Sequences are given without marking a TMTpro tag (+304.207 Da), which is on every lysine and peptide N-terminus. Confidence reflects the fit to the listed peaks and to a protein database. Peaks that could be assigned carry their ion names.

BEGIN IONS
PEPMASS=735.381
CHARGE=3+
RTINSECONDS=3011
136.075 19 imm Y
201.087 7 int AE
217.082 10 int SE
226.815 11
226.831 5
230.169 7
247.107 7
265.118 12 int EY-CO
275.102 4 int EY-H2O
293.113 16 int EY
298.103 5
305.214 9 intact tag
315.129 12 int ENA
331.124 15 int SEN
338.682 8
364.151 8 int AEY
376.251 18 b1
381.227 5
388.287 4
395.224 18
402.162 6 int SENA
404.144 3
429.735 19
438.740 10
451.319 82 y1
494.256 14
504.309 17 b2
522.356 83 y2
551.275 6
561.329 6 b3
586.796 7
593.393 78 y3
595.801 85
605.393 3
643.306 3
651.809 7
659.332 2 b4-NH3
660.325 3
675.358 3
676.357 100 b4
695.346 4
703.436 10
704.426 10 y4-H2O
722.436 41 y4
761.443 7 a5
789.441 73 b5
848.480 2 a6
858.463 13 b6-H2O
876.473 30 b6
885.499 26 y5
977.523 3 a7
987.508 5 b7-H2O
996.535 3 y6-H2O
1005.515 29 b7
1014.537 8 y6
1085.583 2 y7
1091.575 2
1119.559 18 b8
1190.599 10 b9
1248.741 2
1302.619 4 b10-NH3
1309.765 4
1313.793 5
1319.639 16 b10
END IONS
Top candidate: AQGDISENAEYEAAK, almost certain, 99%
Modifications: only the fixed ones
Molecular formula: C82[13C]14H152N20[15N]4O34
Monoisotopic mass: 2203.1254 Da
Share of listed intensity explained: 75%
Bond coverage: 14 of 14
Protein: Transcription elongation factor GreA (greA, Q6ML22)
Protein's organism: Bdellovibrio bacteriovorus
Observed mass: 2203.121 Da
Residues whose order the peaks leave open: none

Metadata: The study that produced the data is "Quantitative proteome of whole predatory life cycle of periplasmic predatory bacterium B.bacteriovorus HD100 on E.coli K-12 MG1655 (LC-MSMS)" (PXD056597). The sample was obtained from Bdellovibrio bacteriovorus HD100. Experimental condition: strain: HD100 and K-12 MG1655; material: cell pellet; genotype: wild type; medium: Ca/HEPES buffer. Protein digestion was performed with trypsin. Run on Orbitrap Fusion Lumos.